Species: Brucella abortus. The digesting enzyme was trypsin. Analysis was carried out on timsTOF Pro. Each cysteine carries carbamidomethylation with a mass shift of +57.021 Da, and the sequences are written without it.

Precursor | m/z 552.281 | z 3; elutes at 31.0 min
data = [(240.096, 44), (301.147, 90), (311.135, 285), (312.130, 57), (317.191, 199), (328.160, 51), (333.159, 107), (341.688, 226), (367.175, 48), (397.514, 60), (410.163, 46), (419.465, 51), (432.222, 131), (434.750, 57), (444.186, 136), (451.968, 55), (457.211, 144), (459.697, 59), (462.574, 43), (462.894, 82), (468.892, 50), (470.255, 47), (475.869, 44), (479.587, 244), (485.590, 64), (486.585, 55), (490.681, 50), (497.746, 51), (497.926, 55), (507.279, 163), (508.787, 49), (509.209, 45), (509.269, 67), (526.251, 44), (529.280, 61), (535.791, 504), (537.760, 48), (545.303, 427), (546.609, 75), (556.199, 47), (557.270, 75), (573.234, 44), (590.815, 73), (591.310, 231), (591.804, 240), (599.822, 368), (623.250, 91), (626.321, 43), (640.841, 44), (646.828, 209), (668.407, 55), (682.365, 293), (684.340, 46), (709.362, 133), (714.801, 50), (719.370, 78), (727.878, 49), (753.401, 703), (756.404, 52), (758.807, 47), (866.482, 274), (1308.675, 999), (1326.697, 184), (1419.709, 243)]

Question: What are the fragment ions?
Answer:
ion	m/z
a3	301.147
b3-18	311.135
y3	317.191
int. AQQ	328.160
int. QGF	333.159
y6^2+	341.688
y4	432.222
b4	457.211
y13^3+	485.590
y9^2+	507.279
y14^3+	509.269
y10^2+	535.791
y5	545.303
prec-17^3+	546.609
y11-18^2+	590.815
y11-17^2+	591.310
y11^2+	599.822
y6	682.365
y13-17^2+	719.370
y13^2+	727.878
y7	753.401
y8	866.482
y12-18	1308.675
y12	1326.697

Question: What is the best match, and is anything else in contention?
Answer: EAQQQGFLAHIDAAR
Confidence in the match: confident, 99%